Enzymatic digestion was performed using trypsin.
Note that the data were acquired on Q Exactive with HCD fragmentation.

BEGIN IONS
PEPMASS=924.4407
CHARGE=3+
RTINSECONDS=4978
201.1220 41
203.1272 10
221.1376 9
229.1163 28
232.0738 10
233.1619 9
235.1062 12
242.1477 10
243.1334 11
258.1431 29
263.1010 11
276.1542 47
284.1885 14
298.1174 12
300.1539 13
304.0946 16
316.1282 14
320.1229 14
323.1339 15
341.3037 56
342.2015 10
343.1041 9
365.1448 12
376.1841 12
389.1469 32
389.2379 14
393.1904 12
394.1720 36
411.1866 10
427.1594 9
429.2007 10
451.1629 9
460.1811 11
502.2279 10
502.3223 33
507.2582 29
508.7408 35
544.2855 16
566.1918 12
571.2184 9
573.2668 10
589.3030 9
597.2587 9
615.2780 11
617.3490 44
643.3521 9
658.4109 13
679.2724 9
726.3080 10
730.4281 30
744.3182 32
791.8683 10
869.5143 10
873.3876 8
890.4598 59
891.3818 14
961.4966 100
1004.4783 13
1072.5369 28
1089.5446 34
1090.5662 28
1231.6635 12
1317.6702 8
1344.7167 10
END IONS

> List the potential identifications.
EGIEWEFIDFGMDLQAC[Carbamidomethyl]IDLIEK [0.99]

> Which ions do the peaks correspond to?
ion	m/z
ID-CO internal	201.12
ID internal	229.12
AC[Carbamidomethyl] internal	232.07
DF-CO internal	235.11
LQ internal	242.15
IE internal	243.13
y(2)-H2O	258.14
DF internal	263.10
y(2)	276.15
EW-H2O internal	298.12
b(3)	300.15
GMD internal	304.09
EW internal	316.13
DFG internal	320.12
IDL internal	342.20
FID internal	376.18
C[Carbamidomethyl]ID internal	389.15
y(3)	389.24
b(4)-H2O	411.19
b(4)	429.20
DFGM internal	451.16
AC[Carbamidomethyl]ID internal	460.18
C[Carbamidomethyl]IDL internal	502.23
y(4)	502.32
b(5)-H2O	597.26
b(5)	615.28
y(5)	617.35
b(6)-H2O	726.31
y(6)	730.43
b(6)	744.32
y(7)	890.46
b(7)	891.38
y(8)	961.50
b(8)	1004.48
y(9)-NH3	1072.54
y(9)	1089.54
y(11)	1317.67

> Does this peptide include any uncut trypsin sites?
No missed cleavages.

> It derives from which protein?
Myosin-7 (MYH7, P79293), residues 504 to 526; number of other genes with the same peptide: 16.

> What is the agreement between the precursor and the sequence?
Since the calculated m/z is 924.4363, the error works out to +4.8 ppm.